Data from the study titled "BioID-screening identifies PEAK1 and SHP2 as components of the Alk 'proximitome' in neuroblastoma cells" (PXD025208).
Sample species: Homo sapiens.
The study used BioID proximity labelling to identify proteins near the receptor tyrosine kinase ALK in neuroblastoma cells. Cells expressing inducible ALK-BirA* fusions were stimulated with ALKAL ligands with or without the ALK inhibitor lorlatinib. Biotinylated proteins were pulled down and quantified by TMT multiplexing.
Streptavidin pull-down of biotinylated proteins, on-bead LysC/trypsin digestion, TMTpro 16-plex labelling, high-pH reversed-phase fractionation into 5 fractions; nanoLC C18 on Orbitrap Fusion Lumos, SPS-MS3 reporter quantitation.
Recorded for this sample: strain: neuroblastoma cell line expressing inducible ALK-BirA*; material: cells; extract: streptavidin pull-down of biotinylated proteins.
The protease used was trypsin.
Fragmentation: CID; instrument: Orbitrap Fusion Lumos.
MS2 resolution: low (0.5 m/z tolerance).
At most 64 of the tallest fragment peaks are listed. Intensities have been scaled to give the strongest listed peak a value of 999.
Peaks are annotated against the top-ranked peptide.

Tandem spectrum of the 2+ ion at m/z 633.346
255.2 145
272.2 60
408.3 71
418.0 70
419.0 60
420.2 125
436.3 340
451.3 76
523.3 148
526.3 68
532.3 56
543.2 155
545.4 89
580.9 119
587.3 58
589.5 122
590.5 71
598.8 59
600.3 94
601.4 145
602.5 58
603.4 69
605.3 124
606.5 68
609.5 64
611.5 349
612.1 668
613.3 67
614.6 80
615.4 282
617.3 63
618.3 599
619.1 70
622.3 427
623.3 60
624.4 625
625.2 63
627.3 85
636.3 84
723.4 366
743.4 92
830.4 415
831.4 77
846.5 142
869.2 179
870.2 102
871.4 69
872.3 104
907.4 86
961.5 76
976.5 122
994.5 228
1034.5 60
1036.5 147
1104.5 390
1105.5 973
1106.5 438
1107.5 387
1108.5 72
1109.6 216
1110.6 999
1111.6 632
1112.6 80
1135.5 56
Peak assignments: 624.4 -> prec-H2O^2, 618.3 -> b3-H2O, 830.4 -> y8, 723.4 -> b4, 436.3 -> b1, 994.5 -> b7, 543.2 -> y5, 523.3 -> b2, 255.2 -> y2-NH3, 976.5 -> b7-H2O, 743.4 -> y7, 907.4 -> b6, 636.3 -> b3, 831.4 -> y8 isotope, 408.3 -> a1, 619.1 -> b3-H2O isotope, 526.3 -> y5-NH3
Best candidate: (+304.21)-MSLSPSSPR (high, 99%)
Modified residues: a TMTpro tag on the N-terminus
Intensity explained: 29%
Protein: Ankyrin repeat and LEM domain-containing protein 2 (ANKLE2, Q86XL3)
Position in protein: 801-809
Species: Homo sapiens
Residues the ladder does not order: P5-S6, P8-R9